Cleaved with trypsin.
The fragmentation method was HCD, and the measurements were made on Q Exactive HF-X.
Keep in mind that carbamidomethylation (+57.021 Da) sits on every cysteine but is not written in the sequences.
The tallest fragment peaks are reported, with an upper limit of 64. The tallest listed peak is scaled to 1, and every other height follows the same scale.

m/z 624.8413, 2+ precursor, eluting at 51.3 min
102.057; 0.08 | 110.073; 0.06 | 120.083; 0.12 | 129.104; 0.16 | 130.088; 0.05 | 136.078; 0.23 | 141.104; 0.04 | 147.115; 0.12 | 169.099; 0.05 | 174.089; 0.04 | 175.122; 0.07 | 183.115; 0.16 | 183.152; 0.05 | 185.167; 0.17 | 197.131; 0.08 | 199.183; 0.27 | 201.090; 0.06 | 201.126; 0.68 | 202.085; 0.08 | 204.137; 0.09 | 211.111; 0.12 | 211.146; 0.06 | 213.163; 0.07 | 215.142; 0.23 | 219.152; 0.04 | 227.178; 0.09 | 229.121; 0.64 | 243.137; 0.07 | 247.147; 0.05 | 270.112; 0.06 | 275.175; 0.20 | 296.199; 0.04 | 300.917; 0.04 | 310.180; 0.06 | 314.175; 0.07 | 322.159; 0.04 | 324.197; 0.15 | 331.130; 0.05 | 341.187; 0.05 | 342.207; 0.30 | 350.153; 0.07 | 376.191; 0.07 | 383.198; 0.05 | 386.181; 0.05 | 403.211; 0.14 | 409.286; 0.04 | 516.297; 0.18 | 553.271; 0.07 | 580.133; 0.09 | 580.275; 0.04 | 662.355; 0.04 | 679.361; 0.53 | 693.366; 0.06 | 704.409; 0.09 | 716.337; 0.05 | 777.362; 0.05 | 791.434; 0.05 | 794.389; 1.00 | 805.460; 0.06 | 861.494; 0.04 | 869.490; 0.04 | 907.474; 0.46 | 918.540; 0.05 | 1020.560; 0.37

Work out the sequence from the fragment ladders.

A precursor at m/z 624.8413 with charge 2+ means a neutral mass of 1247.668 Da.

y ladder (C-terminus first), start = water + proton (19.018):
y1 175.122: +156.104 = R
y3 403.211: +228.089 = possibly M + P, or N + N (order not shown)
y4 516.297: +113.086 = L/I
y5 679.361: +163.064 = Y
y6 794.389: +115.028 = D
y7 907.474: +113.085 = L/I
y8 1020.560: +113.086 = L/I
Final y -> MH+: 228.12 = possibly D + L/I, or E + V (order not shown)

In the b series, reading runs from the N-terminus and begins at a proton (1.007):
b2 229.121: +228.114 = possibly D + L/I, or E + V (order not shown)
b3 342.207: +113.086 = L/I

Reading, N- to C-terminus: <228.114>LLDYL<228.089>R (unresolved stretches are given as masses). L = Leu or Ile.

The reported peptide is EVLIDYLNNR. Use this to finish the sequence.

228.114: EV, 228.111 by calculation
228.089: NN, 228.086 by calculation
Calculated mass 1247.651 Da; observed 1247.668 Da.

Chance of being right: 0.99
Marked peaks:
y1: 175.122
y3: 403.211
y4: 516.297
y5: 679.361
y6: 794.389
y7: 907.474
y8: 1020.560
b2: 229.121
b3: 342.207
y3-NH3: 386.181
y6-NH3: 777.362
b2-H2O: 211.111
b3-H2O: 324.197
a1: 102.057
a2: 201.126
internal-VL-CO: 185.167
internal-LI-CO: 199.183
internal-VL: 213.163
internal-LI: 227.178
immonium Y: 136.078